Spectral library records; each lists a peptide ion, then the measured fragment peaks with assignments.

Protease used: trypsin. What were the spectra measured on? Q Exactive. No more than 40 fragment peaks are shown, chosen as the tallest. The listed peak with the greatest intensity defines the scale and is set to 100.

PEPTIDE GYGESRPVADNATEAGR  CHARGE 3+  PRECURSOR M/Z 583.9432
124.425:2.9
136.076:68.6 [imm. Y]
158.092:5.5 [y1-NH3]
175.118:5.8 [y1]
193.097:100.0 [a2]
221.092:9.6 [b2]
227.113:4.9
303.177:23.0 [y3]
432.220:15.6 [y4]
533.265:21.5 [y5]
604.304:6.4 [y6]
672.334:21.1 [y13 2+]
718.347:9.3 [y7]
736.859:7.3 [y14 2+]
756.363:8.1 [y15-H2O 2+]
756.855:17.7 [y15-NH3 2+]
765.368:81.7 [y15 2+]
812.389:17.1
1032.456:14.0
1100.523:14.3 [y11]
Probability correct: 0.99